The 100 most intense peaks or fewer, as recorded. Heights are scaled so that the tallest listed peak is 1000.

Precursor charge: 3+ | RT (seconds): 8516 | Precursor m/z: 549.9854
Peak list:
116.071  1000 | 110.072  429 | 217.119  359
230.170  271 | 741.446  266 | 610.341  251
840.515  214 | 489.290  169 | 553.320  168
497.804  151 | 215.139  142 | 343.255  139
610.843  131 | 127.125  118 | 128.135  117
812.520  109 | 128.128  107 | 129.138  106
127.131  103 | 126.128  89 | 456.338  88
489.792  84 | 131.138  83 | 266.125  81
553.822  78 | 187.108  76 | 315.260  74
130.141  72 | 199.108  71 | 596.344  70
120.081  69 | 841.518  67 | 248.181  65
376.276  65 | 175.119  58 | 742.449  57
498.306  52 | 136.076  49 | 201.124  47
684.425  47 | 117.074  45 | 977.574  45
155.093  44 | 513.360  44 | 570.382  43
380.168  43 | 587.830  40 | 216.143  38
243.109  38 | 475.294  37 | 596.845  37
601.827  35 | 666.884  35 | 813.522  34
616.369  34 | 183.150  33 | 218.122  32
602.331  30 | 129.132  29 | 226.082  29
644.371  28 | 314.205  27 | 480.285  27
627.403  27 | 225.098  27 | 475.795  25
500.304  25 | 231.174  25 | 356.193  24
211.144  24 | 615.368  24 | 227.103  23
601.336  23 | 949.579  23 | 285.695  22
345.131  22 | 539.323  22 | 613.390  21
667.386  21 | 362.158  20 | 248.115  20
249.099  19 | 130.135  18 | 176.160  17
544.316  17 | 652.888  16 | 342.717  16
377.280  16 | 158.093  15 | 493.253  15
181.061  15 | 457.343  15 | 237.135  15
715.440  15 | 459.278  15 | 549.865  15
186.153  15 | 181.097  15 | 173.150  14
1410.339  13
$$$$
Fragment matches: y1 at 116.071; y2 at 217.119; b1 at 343.255; b2 at 456.338; b3 at 513.360; b4 at 570.382; b5 at 627.403; b6 at 684.425; b7 at 741.446; b8 at 840.515; b9 at 977.574; b9++ at 489.290; b10++ at 553.320; b11++ at 610.341; b12++ at 666.884; y2-H2O at 199.108; b9-H2O++ at 480.285; b11-H2O++ at 601.336; b11-NH3++ at 601.827; a1 at 315.260; a8 at 812.520; a9 at 949.579; int(VT) at 201.124; int(VH) at 237.135; int(QN) at 243.109; int(HQ) at 266.125; int(LVT) at 314.205; int(QNL) at 356.193; int(HQN) at 380.168; int(HQNL) at 493.253; H immonium at 110.072; intact tag at 230.170; reporter ion at 126.128; reporter ion at 127.125; reporter ion at 127.131; reporter ion at 128.128; reporter ion at 128.135; reporter ion at 129.132; reporter ion at 129.138; reporter ion at 130.135; reporter ion at 130.141; reporter ion at 131.138; y1 isotope at 117.074; y2 isotope at 218.122; intact tag isotope at 231.174; b2 isotope at 457.343; b9++ isotope at 489.792; b10++ isotope at 553.822; b11-NH3++ isotope at 602.331; b11++ isotope at 610.843; b12++ isotope at 667.386; b7 isotope at 742.449; a8 isotope at 813.522; b8 isotope at 841.518
Shortlist:
- (tmt)-LLGGGGGVHQNLVTP (confident)
PTMs: a TMT 6/10/11-plex tag on the N-terminus
Calculated monoisotopic mass: 1646.9307 Da
Explained intensity: 78%
Bond coverage: 14 of 14
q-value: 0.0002
Neutral mass: 1646.934 Da
Stretches of unproven order: none

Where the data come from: Sample from Emiliania huxleyi. The peptides result from digestion with trypsin. Fragmentation by HCD; spectra measured on Q Exactive HF.